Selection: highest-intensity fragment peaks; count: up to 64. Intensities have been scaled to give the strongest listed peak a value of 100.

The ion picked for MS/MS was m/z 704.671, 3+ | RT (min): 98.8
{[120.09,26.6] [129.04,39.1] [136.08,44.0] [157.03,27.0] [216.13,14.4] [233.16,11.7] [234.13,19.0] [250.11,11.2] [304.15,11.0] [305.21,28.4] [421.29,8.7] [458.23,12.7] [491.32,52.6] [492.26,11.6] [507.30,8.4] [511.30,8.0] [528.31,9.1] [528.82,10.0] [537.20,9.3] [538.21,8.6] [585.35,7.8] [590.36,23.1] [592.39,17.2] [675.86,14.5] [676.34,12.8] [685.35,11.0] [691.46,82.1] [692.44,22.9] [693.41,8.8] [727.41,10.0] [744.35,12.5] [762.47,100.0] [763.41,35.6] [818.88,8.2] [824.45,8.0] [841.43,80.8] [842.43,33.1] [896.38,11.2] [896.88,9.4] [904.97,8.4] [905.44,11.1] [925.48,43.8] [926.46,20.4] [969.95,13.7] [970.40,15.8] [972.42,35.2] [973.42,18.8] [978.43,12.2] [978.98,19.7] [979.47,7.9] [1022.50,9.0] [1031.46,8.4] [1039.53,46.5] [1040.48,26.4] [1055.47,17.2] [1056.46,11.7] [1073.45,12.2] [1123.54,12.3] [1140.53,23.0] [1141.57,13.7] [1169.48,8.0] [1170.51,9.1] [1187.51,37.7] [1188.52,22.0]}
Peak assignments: 120.09 [immonium F], 129.04 [a(1) or y(1)-H2O], 136.08 [immonium Y], 157.03 [b(1)], 216.13 [y(2)-H2O], 234.13 [y(2)], 304.15 [b(2)], 305.21 [y(3)], 421.29 [b(7)(2+)], 458.23 [b(4)-H2O], 491.32 [y(4)], 492.26 [y(4) iso1], 511.30 [y(9)-H2O(2+)], 528.31 [b(9)-H2O(2+)], 537.20 [b(9)(2+)], 590.36 [y(5)], 675.86 [b(11)(2+)], 691.46 [y(6)], 692.44 [y(6) iso1], 727.41 [b(6)], 762.47 [y(7)], 763.41 [y(7) iso1], 818.88 [y(14)(2+)], 841.43 [b(7)], 842.43 [b(7) iso1], 925.48 [y(8)], 926.46 [y(8) iso1], 972.42 [b(8)], 973.42 [b(8) iso1], 978.43 [y(17)(2+)], 1022.50 [y(9)-NH3], 1039.53 [y(9)], 1040.48 [y(9) iso1], 1055.47 [b(9)-H2O], 1056.46 [b(9)-H2O iso1], 1073.45 [b(9)], 1123.54 [y(10)-NH3], 1140.53 [y(10)], 1141.57 [y(10) iso1], 1169.48 [b(10)-H2O], 1170.51 [b(10)-NH3], 1187.51 [b(10)], 1188.52 [b(10) iso1]
Sequence: [+43.0058]-LFTAHNNMTNYATVWASK (favoured)

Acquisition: The sample derives from Homo sapiens. Digestion enzyme: trypsin. For these measurements the instrument was Orbitrap Fusion Lumos and fragmentation was done by HCD. Fragments were measured at unit resolution, so match them within 0.5 m/z.